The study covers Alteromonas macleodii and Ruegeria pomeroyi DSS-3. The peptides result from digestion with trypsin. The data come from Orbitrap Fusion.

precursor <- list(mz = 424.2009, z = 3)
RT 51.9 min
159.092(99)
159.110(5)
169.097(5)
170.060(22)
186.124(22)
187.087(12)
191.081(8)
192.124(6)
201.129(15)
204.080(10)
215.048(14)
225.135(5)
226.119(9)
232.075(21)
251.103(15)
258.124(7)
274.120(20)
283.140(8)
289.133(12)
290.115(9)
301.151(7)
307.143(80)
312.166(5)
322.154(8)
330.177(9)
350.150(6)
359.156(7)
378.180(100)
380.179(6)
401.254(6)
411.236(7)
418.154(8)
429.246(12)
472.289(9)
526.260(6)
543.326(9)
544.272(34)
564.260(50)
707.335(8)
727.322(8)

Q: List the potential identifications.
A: GKGSVDYWAC(+57.02)K
Confidence: near certain, 99%
Runners-up: n/a

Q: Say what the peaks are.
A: 159.092 immonium W, 169.097 b2-NH3, 186.124 b2, 204.080 int(AC(+57.02)-CO), 225.135 b3-H2O, 226.119 b3-NH3, 232.075 int(AC(+57.02)), 258.124 int(WA), 274.120 y4-NH3(2+), 289.133 y2-H2O, 290.115 y2-NH3, 307.143 y2, 312.166 b4-H2O, 322.154 int(YW-CO), 330.177 b4, 350.150 int(YW), 359.156 int(GSVD), 378.180 y3, 401.254 a5, 411.236 b5-H2O, 418.154 int(WAC(+57.02)), 429.246 b5, 526.260 b6-H2O, 544.272 b6, 564.260 y4, 707.335 b7, 727.322 y5

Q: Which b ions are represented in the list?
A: b2, b4, b5, b6 and b7.